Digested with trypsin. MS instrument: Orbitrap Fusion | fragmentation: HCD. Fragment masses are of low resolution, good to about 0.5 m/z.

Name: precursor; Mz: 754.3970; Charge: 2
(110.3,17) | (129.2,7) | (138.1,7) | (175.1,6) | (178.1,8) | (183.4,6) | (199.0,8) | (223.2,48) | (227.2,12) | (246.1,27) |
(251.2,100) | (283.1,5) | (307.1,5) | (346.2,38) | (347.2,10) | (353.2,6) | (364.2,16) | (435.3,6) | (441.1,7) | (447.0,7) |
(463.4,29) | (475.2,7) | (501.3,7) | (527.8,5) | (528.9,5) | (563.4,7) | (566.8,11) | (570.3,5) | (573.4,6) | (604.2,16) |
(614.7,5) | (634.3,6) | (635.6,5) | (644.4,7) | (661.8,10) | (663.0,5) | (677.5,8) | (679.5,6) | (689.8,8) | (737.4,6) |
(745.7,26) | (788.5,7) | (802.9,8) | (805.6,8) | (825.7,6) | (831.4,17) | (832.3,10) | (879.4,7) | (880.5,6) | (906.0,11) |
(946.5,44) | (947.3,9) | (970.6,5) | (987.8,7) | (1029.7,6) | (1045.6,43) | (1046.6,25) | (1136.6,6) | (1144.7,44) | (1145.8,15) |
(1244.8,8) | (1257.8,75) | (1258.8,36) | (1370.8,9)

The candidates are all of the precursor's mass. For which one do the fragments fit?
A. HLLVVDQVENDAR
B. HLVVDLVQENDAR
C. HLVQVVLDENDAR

(A)

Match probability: 0.99
Peak labels:
y1	175.1
y2	246.1
y4	475.2
y5	604.2
y7	831.4
y8	946.5
y9	1045.6
y10	1144.7
y11	1257.8
y12	1370.8
b2	251.2
b3	364.2
b4	463.4
b6	677.5
b7	805.6
b3-H2O	346.2
b7-NH3	788.5
b11-H2O	1244.8
a2	223.2
a4	435.3
parent-H2O++	745.7
y7 isotope	832.3
y8 isotope	947.3
y9 isotope	1046.6
y10 isotope	1145.8
y11 isotope	1258.8